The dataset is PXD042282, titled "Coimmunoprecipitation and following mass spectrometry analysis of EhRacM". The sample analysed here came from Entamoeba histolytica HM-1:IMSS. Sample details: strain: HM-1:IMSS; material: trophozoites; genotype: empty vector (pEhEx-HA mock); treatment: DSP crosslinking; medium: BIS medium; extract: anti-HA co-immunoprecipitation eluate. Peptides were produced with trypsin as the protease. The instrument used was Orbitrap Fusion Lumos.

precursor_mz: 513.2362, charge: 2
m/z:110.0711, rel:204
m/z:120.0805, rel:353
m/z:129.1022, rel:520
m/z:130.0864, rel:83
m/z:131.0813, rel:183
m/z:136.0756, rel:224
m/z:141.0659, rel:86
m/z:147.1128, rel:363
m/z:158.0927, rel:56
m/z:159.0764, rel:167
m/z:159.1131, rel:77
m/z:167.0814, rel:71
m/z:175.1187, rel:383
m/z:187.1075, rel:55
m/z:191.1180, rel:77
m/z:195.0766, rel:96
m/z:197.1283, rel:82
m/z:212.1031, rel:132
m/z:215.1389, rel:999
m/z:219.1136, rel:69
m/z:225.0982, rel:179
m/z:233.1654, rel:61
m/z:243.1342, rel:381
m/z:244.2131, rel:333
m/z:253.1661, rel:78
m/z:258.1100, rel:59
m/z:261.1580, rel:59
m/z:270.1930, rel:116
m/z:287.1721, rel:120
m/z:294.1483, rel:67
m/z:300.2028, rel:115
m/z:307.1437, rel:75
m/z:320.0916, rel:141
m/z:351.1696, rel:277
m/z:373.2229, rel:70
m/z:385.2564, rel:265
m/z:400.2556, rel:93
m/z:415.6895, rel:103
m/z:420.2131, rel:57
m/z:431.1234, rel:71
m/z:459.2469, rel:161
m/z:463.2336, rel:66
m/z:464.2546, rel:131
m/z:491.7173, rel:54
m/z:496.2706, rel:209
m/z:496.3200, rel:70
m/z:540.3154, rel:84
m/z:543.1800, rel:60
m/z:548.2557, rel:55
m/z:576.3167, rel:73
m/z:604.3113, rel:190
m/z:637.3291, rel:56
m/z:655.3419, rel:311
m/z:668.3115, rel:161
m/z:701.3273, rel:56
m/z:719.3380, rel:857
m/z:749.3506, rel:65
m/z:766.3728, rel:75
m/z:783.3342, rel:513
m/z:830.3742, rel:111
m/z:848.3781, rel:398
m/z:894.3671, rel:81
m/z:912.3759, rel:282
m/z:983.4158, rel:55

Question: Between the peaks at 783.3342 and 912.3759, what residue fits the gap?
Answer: The gap comes to 129.0417. The residue that fits is glutamate (E), residue mass 129.0426.

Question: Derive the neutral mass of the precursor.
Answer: 1024.458 Da. Working: subtract the proton mass 1.00728 from the m/z, then multiply by 2.

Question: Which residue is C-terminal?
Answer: K, that is, lysine.

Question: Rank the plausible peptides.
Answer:
* LEDGM[+15.9949]IGM[+15.9949]K, probability 99%

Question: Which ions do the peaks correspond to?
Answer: y1+ = 147.1128; y2+ = 294.1483; y3+ = 351.1696; y4+ = 464.2546; y6+ = 668.3115; y7+ = 783.3342; y8+ = 912.3759; b2+ = 243.1342; y1-H2O+ = 129.1022; y1-NH3+ = 130.0864; y3-CH4SO+ = 287.1721; y4-CH4SO+ = 400.2556; y6-CH4SO+ = 604.3113; y7-CH4SO+ = 719.3380; y8-CH4SO+ = 848.3781; y8-H2O+ = 894.3671; a2+ = 215.1389; internal DGM[+15.9949] = 320.0916

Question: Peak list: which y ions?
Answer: y1, y2, y3, y4, y6, y7 and y8.

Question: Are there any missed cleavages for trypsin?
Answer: None were missed.